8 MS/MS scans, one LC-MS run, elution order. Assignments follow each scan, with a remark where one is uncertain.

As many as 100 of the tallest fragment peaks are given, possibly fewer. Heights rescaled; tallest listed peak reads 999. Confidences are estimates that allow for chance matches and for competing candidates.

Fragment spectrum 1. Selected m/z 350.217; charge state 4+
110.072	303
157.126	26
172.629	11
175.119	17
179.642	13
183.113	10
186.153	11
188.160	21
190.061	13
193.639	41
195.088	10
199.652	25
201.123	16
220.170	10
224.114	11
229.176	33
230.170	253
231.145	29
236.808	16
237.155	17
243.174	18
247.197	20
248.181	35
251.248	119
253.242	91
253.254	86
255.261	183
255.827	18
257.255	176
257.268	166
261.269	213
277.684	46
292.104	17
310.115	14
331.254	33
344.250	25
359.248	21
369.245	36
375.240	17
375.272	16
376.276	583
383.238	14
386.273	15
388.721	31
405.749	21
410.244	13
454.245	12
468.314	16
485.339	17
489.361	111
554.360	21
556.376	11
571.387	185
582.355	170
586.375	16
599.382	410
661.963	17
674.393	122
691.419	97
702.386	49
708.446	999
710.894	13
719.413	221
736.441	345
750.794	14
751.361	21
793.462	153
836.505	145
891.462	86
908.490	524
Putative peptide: [TMT6plex]-RVNHGDLK[TMT6plex] with an M+1 precursor
How sure: 0.99
Could also be: none
Chemical formula: C55[13C]8H107N17[15N]2O16
Monoisotopic mass: 1395.8352 Da
Protein match: Dehydrin (KIW84_011009, A0A9D4YMF5)
Location: 208-215
Measured neutral mass: 1396.839 Da (M+1 peak)
Assignments: {"y1+": 376.28, "y2+": 489.36, "b1+": 386.27, "b1++": 193.64, "b2+": 485.34, "b2++": 243.17, "b3+": 599.38, "b4+": 736.44, "b5+": 793.46, "b6+": 908.49, "y1-NH3+": 359.25, "y3-H2O+": 586.38, "b2-NH3+": 468.31, "b3-NH3+": 582.36, "b4-NH3+": 719.41, "b5-NH3++": 388.72, "b6-NH3+": 891.46, "a3+": 571.39, "a4+": 708.45, "int(HG)": 195.09, "int(HGD)": 310.12, "imm H": 110.07, "whole tag": 230.17}

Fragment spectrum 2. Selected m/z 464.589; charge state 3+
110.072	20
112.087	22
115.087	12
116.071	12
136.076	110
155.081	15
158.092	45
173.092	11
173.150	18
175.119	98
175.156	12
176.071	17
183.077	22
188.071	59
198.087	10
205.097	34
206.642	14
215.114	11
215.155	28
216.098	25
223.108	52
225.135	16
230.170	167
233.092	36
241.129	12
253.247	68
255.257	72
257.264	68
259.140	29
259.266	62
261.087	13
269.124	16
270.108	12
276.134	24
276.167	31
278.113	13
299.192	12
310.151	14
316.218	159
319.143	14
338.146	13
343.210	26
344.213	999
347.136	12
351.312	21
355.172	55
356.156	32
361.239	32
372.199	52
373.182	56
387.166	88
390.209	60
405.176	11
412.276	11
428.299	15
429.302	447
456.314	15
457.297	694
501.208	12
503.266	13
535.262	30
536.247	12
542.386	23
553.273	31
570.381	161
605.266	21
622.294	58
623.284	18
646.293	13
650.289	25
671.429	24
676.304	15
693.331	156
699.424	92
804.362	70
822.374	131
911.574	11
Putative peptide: [TMT6plex]-NILEAS[Dehydrated]YNTR
How sure: 0.90
Could also be: none
Chemical formula: C58[13C]4H99N16[15N]O19
Monoisotopic mass: 1390.7408 Da
Measured neutral mass: 1390.745 Da
Assignments: {"y1+": 175.12, "y2+": 276.17, "y3+": 390.21, "y4+": 553.27, "y5+": 622.29, "y6+": 693.33, "y7+": 822.37, "b1+": 344.21, "b2+": 457.30, "b3+": 570.38, "b4+": 699.42, "y1-NH3+": 158.09, "y2-NH3+": 259.14, "y3-H2O+": 372.20, "y3-NH3+": 373.18, "y4-H2O+": 535.26, "y4-NH3+": 536.25, "y5-NH3+": 605.27, "y6-NH3+": 676.30, "y7-H2O+": 804.36, "a1+": 316.22, "a2+": 429.30, "a3+": 542.39, "a4+": 671.43, "int(NT-H2O)": 198.09, "int(S[Dehydrated]Y-CO)": 205.10, "int(NT)": 216.10, "int(S[Dehydrated]Y)": 233.09, "int(EAS[Dehydrated])": 270.11, "int(YN)": 278.11, "int(S[Dehydrated]YN)": 347.14, "imm R-NH3": 112.09, "imm Y": 136.08, "whole tag": 230.17}

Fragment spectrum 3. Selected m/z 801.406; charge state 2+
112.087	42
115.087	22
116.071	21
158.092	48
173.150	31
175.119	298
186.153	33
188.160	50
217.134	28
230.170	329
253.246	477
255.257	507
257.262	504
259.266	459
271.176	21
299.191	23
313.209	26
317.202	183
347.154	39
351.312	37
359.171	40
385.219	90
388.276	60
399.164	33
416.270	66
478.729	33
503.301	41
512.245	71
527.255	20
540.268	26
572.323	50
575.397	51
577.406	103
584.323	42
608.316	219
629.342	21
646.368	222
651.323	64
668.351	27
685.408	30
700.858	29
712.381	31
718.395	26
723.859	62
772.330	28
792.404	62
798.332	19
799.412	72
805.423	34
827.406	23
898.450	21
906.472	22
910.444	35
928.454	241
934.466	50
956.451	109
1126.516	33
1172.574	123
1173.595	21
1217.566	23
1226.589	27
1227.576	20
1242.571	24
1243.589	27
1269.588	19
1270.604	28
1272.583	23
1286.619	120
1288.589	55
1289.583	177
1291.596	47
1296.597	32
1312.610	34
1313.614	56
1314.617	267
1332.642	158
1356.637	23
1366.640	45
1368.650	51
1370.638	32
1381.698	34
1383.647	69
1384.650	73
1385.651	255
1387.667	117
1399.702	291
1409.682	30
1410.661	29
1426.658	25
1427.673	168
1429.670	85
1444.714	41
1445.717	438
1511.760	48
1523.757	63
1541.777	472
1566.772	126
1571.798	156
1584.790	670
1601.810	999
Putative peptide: [TMT6plex]-SVSSQSEPFNLR and a sodium ion in place of a proton (+21.982 Da), position not fixed by the fragments
How sure: 0.90
Could also be: none
Protein match: Cupin type-1 domain-containing protein (KIW84_050644, A0A9D4WHZ2)
Location: 246-257
Measured neutral mass: 1600.797 Da
Assignments: {"y1+": 175.12, "y5+": 646.37, "b1+": 317.20, "b2+": 416.27, "b3+": 503.30, "b5+": 718.40, "b6+": 805.42, "b7+": 956.45, "b10+": 1314.62, "y1-NH3+": 158.09, "y2-NH3+": 271.18, "y3-NH3+": 385.22, "y5-NH3+": 629.34, "b4-H2O+": 572.32, "b10-H2O+": 1296.60, "b11-H2O+": 1409.68, "b11-NH3+": 1410.66, "a2+": 388.28, "a7+": 928.45, "a10+": 1286.62, "precursor-H2O++": 792.40, "precursor+": 1601.81, "imm R-NH3": 112.09, "whole tag": 230.17}

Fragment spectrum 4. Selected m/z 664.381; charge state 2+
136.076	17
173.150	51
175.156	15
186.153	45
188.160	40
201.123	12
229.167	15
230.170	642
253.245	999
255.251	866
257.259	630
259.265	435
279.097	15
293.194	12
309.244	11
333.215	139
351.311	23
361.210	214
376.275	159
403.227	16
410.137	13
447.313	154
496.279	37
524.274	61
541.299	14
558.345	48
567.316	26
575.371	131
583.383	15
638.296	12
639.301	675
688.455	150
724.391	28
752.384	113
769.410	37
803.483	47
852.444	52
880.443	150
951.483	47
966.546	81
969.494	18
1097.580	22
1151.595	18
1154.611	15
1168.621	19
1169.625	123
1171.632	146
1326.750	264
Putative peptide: [TMT6plex]-MYDIQAK[TMT6plex] with an M+1 precursor
How sure: 0.99
Could also be: none
Chemical formula: C54[13C]8H101N11[15N]2O16S
Monoisotopic mass: 1325.7419 Da
Measured neutral mass: 1326.747 Da (M+1 peak)
Assignments: {"y1+": 376.28, "y2+": 447.31, "y3+": 575.37, "y4+": 688.46, "y5+": 803.48, "y6+": 966.55, "b1+": 361.21, "b2+": 524.27, "b3+": 639.30, "b4+": 752.38, "b5+": 880.44, "b6+": 951.48, "y3-NH3+": 558.35, "a1+": 333.22, "a2+": 496.28, "a4+": 724.39, "a5+": 852.44, "precursor+": 1326.75, "imm Y": 136.08, "whole tag": 230.17}

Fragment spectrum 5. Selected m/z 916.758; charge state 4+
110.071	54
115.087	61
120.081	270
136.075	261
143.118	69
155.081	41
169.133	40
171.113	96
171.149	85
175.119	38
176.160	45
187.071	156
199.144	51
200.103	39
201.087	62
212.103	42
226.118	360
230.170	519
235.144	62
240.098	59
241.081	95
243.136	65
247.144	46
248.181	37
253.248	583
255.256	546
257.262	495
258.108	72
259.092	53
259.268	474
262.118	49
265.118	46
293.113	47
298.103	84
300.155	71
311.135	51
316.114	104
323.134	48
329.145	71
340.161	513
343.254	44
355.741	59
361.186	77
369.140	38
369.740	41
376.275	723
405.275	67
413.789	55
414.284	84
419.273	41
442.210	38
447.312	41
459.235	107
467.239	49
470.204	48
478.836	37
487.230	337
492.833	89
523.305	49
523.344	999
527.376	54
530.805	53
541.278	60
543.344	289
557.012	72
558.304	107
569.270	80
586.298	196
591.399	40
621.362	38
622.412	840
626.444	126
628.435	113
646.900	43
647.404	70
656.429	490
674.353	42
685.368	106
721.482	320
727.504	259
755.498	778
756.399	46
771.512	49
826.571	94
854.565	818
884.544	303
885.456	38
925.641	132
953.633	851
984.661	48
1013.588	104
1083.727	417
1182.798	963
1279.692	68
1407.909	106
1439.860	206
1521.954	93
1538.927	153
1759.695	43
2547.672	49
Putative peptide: K[TMT6plex]GQLVVVPQNFVVAEQAGEEEGLEYVVFK[TMT6plex]
How sure: 0.98
Could also be: none
Chemical formula: C163[13C]8H269N37[15N]2O49
Monoisotopic mass: 3662.9965 Da
Measured neutral mass: 3663.003 Da
Assignments: {"y1+": 376.28, "y2+": 523.34, "y3+": 622.41, "y4+": 721.48, "y5+": 884.54, "y6+": 1013.59, "b3+": 543.34, "b4+": 656.43, "b5+": 755.50, "b6+": 854.57, "b7+": 953.63, "b10++": 646.90, "b11+": 1439.86, "b12+": 1538.93, "b2-H2O++": 199.14, "b5-NH3++": 369.74, "b6-NH3++": 419.27, "a4+": 628.44, "a5+": 727.50, "a6+": 826.57, "a7+": 925.64, "int(VA-CO)": 143.12, "int(VA)": 171.11, "int(GE)": 187.07, "int(QA)": 200.10, "int(AE)": 201.09, "int(PQ)": 226.12, "int(EQ-H2O)": 240.10, "int(EE-H2O)": 241.08, "int(FV)": 247.14, "int(EQ)": 258.11, "int(EE)": 259.09, "int(NF)": 262.12, "int(EY-CO)": 265.12, "int(EY)": 293.11, "int(GEE-H2O)": 298.10, "int(VAE)": 300.16, "int(AEQ-H2O)": 311.14, "int(GEE)": 316.11, "int(AEQ)": 329.15, "int(PQN)": 340.16, "int(NFV)": 361.19, "int(PQNF)": 487.23, "int(PQNFV)": 586.30, "int(PQNFVV)": 685.37, "imm F": 120.08, "imm Y": 136.08, "whole tag": 230.17}

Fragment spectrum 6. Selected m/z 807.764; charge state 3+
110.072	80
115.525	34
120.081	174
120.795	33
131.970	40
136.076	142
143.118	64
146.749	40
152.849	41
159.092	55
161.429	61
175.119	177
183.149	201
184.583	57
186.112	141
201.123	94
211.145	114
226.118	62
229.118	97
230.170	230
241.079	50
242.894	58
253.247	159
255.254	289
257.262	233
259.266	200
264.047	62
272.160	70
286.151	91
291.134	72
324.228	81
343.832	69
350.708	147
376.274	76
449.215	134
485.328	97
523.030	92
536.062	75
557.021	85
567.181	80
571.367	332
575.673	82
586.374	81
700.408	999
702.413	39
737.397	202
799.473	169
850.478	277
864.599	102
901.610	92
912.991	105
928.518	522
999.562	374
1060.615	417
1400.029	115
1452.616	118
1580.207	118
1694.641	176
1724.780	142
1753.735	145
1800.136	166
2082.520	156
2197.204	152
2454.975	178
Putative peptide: [+229.1629]-LK[+100.0160]EVEAVC[+45.9877]NPIITAVYQR
How sure: 0.40
Could also be: another sequence or form 0.60
Measured neutral mass: 2420.270 Da
Assignments: {"y1+": 175.12, "y6+": 737.40, "y7+": 850.48, "y9+": 1060.62, "b2+": 571.37, "b3+": 700.41, "b3++": 350.71, "b4+": 799.47, "b5+": 928.52, "b6+": 999.56, "y2-NH3+": 286.15, "y3-NH3+": 449.22, "int(PI-CO)": 183.15, "int(EV-CO)": 201.12, "int(PI)": 211.15, "int(EV)": 229.12, "int(C[+45.9877]N)": 264.05, "int(TAV)": 272.16, "int(PII)": 324.23, "imm Y": 136.08, "whole tag": 230.17}

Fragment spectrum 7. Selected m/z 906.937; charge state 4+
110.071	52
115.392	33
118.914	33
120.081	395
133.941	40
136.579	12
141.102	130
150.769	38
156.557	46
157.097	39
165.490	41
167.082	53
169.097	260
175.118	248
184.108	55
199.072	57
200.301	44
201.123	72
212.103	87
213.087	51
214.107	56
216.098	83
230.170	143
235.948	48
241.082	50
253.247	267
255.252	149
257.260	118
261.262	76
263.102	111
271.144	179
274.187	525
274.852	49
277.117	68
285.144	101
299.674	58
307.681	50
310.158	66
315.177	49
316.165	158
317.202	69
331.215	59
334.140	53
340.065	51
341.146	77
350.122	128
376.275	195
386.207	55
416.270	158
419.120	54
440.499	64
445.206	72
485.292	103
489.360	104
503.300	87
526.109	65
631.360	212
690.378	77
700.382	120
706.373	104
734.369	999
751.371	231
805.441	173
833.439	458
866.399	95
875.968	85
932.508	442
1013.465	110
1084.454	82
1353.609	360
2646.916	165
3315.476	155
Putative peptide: [+229.1629]-SVSQCVVPAFESAFDLNFTPNEFDSFQDVR
How sure: 0.90
Could also be: none
Measured neutral mass: 3623.719 Da
Assignments: {"y1+": 175.12, "y2+": 274.19, "y6+": 751.37, "y7+": 866.40, "y8+": 1013.47, "y11+": 1353.61, "b1+": 317.20, "b2+": 416.27, "b3+": 503.30, "b4+": 631.36, "b5+": 734.37, "b6+": 833.44, "b7+": 932.51, "b3-H2O+": 485.29, "a5+": 706.37, "a6+": 805.44, "int(PA-CO)": 141.10, "int(PA)": 169.10, "int(PN-CO)": 184.11, "int(PN)": 212.10, "int(SQ)": 216.10, "int(FD)": 263.10, "int(FE)": 277.12, "int(PAF)": 316.17, "int(AFD)": 334.14, "int(PNE)": 341.15, "int(PAFE)": 445.21, "imm F": 120.08, "whole tag": 230.17}

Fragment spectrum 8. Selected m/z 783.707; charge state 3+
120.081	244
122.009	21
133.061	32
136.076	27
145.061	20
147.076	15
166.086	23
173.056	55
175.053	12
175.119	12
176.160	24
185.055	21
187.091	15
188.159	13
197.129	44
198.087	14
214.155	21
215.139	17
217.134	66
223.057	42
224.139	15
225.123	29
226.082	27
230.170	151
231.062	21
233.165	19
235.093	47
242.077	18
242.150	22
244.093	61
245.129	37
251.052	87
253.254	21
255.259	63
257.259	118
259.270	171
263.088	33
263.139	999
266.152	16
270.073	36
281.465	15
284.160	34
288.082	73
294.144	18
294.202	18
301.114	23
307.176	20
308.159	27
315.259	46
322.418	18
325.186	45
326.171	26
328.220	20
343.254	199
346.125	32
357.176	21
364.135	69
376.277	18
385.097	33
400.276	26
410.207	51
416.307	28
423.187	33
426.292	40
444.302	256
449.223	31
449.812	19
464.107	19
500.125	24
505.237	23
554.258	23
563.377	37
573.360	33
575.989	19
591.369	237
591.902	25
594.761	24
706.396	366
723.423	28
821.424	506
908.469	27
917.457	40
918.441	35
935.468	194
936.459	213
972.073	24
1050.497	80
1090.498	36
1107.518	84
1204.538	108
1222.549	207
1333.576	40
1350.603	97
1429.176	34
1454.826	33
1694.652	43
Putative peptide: [+229.1629]-LTFDDNDGDQLTC[+45.9877]IIFPF
How sure: 0.90
Could also be: none
Protein match: MD-2-related lipid-recognition domain-containing protein (KIW84_020799, A0A9D4Y7C8)
Location: 134-151
Measured neutral mass: 2348.099 Da
Assignments: {"y1+": 166.09, "y2+": 263.14, "y3+": 410.21, "b1+": 343.25, "b2+": 444.30, "b3+": 591.37, "b4+": 706.40, "b5+": 821.42, "b6+": 935.47, "b7+": 1050.50, "b8+": 1107.52, "b9+": 1222.55, "b10+": 1350.60, "y2-H2O+": 245.13, "b2-H2O+": 426.29, "b3-H2O+": 573.36, "b6-H2O+": 917.46, "b6-NH3+": 918.44, "b8-NH3+": 1090.50, "b9-H2O+": 1204.54, "b10-NH3+": 1333.58, "a1+": 315.26, "a2+": 416.31, "a3+": 563.38, "int(DG-CO)": 145.06, "int(DG)": 173.06, "int(LT-H2O)": 197.13, "int(QL-CO)": 214.16, "int(LT)": 215.14, "int(TC[+45.9877]-CO)": 223.06, "int(DD)": 231.06, "int(C[+45.9877]I-CO)": 235.09, "int(QL)": 242.15, "int(DQ)": 244.09, "int(TC[+45.9877])": 251.05, "int(C[+45.9877]I)": 263.09, "int(DGD)": 288.08, "int(GDQ)": 301.11, "int(LTC[+45.9877]-H2O)": 346.13, "int(DQL)": 357.18, "int(LTC[+45.9877])": 364.14, "imm F": 120.08, "whole tag": 230.17}

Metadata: In terms of species, the sample is from Lathyrus oleraceus subsp. oleraceus. Recorded for this sample: material: seed protein isolate. enzyme=trypsin. The mass spectrometer was Q Exactive.